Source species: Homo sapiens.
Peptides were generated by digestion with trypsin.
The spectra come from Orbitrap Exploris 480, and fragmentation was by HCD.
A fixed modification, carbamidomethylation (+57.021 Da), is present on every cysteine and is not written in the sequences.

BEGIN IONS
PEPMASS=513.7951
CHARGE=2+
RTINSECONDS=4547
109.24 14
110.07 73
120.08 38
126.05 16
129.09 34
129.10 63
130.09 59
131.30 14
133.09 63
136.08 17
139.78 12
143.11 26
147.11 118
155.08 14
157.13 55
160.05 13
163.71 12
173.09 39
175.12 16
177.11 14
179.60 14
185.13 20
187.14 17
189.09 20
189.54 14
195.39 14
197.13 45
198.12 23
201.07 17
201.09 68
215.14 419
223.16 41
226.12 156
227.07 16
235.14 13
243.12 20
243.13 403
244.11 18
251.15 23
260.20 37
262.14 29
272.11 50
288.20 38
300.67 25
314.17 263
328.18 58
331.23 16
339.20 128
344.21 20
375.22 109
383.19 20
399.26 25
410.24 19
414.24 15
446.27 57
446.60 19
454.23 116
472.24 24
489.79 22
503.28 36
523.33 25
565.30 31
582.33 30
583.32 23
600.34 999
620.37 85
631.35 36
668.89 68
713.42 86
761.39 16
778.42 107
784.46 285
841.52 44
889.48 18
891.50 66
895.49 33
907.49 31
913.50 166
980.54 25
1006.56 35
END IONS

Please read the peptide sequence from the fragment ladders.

Precursor record: m/z 513.7951 | charge 2+ | neutral mass 1025.576 Da.

y series | from C-terminus | start H2O + H+ (19.018):
y1 147.11: +128.09 = K
y2 262.14: +115.03 = D
y3 375.22: +113.08 = L/I
y4 503.28: +128.06 = Q
y5 600.34: +97.06 = P
y6 713.42: +113.08 = L/I
y7 784.46: +71.04 = A
y8 913.50: +129.04 = E
How far from the last y ion to MH+? 113.08 = L/I

b series, read from the N-terminus, beginning at a proton (1.007):
b2 243.13: +242.12 = a gap consistent with E + L/I, or K + N
b3 314.17: +71.04 = A

The peptide assignment is IEAIPQIDK, for which the calculated mass is 1025.576 Da. Note that the steps do not separate L from I.

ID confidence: 0.99
Ion assignments:
600.34  y5
215.14  a2
243.13  b2
784.46  y7
314.17  b3
913.50  y8
226.12  int. PQ
339.20  int. IPQ
147.11  y1
454.23  int. PQID
375.22  y3
713.42  y6
201.09  int. EA
129.10  y1-H2O
130.09  y1-NH3
157.13  int. AI-CO
173.09  int. EA-CO
503.28  y4
895.49  y8-H2O
582.33  y5-H2O
262.14  y2
300.67  y5 2+
198.12  int. PQ-CO
185.13  int. AI
410.24  int. AIPQ